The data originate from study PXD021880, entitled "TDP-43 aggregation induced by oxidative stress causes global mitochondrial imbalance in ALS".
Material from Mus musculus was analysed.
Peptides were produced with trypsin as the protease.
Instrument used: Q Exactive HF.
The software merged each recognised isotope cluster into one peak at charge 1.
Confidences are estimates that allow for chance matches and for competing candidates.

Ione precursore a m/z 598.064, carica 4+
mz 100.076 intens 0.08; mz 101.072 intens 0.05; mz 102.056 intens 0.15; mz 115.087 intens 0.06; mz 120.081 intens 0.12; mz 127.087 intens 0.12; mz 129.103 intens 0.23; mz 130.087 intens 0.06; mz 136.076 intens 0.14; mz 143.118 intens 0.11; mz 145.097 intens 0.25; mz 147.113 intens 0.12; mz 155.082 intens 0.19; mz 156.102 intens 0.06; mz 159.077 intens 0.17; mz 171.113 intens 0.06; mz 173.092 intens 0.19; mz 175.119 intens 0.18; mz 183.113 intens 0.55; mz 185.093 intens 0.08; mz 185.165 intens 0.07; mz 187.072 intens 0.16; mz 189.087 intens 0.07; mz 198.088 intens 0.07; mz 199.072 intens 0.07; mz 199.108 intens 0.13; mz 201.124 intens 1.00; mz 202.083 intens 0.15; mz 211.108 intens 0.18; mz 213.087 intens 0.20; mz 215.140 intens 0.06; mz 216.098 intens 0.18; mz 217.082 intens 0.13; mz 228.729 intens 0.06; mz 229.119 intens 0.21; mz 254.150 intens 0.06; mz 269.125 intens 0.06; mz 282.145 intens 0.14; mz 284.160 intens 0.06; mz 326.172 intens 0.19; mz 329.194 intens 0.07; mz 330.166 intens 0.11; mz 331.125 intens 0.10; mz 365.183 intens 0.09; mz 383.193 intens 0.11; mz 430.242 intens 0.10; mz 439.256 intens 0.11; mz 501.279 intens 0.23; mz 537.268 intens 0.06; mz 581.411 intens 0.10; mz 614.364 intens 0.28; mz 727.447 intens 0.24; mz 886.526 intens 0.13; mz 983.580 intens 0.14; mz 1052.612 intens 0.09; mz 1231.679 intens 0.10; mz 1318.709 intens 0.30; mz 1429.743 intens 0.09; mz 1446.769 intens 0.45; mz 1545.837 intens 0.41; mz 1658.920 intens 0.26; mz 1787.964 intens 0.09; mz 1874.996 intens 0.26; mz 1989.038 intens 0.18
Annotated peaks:
Imm-Q	101.07
a1	102.06
y1	175.12
a2	201.12
b2-H2O	211.11
b2	229.12
b3-H2O	282.15
int. SEL	330.17
int. NSE	331.13
b4-H2O	383.19
y10	1231.68
y11	1318.71
y12-NH3	1429.74
y12	1446.77
y13	1545.84
y14	1658.92
y15	1787.96
y16	1875.00
y17	1989.04
Rank 1: EVATNSELVQSGK(cam)SEISELRR (prob. 35%); alternatively EVATNSELVQSGKSE(cam)ISELRR (prob. 20%); alternatively EVATNSELVQSGKSEISE(cam)LRR (prob. 20%)